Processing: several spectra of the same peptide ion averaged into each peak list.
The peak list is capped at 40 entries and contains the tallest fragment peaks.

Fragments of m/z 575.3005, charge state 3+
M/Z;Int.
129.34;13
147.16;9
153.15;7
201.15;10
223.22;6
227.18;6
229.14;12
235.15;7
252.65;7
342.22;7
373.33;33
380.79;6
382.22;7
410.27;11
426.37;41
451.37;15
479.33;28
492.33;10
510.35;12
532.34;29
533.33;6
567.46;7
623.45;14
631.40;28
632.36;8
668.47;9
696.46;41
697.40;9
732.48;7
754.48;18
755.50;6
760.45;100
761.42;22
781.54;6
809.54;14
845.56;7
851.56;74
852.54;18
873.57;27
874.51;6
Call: M(ox)REVVELPMLHPEK (very strong, 99%)
Modifications: oxidation on M1
Chemical formula: C75H126N20O22S2
Cleavages seen: 9 of 13
Ions assigned: {"147.16": "y(1)", "373.33": "y(3)", "380.79": "b(6)(2+)", "426.37": "y(7)(2+)", "451.37": "b(11)(3+)", "492.33": "y(4)-H2O", "510.35": "y(4)", "532.34": "b(4)", "533.33": "b(4) M+1", "623.45": "y(5)", "631.40": "b(5)", "632.36": "b(5) M+1", "732.48": "a(6)", "754.48": "y(6)", "755.50": "y(6) M+1", "760.45": "b(6)", "761.42": "b(6) M+1", "851.56": "y(7)", "852.54": "y(7) M+1", "873.57": "b(7)", "874.51": "b(7) M+1"}

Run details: The sample derives from Zea mays. Method used for fragmentation: HCD. Low-resolution MS/MS; allow 0.5 m/z on fragment masses.